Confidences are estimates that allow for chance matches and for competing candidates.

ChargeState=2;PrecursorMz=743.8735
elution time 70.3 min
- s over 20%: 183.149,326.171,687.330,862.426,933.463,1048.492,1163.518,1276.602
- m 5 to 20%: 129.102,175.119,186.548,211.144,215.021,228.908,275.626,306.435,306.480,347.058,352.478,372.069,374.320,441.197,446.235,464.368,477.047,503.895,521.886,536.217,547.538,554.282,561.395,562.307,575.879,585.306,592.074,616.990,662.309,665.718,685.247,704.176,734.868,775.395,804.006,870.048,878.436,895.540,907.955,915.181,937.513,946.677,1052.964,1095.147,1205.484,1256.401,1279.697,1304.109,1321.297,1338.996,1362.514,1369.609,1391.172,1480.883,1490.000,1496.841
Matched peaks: y1 +R at 175.12 | y4 +EAA at 446.24 | y6 +TD at 662.31 | y7 +L at 775.40 | y8 +S at 862.43 | y9 +A at 933.46 | y10 +D at 1048.49 | y11 +D at 1163.52 | y12 +L at 1276.60 | y13^2 +P at 687.33 | b2 +IP at 211.14 | b5 +LDD at 554.28 | a2 at 183.15 | prec-H2O^2 at 734.87 | internal PLD at 326.17 | internal PLDD at 441.20
Best match: IPLDDASLTDEAAR - almost certain, 99%
Mods: none
Bond coverage: 10 of 13
Order taken from the database: T9-D10, E11-A13

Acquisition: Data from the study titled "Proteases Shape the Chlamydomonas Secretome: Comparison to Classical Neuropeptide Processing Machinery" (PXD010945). This sample is of Chlamydomonas reinhardtii origin. The sample: material: soluble secretome of mating gametes; extract: SDS-PAGE gel slice, tryptic digest. Digestion: trypsin. Run on Orbitrap Fusion.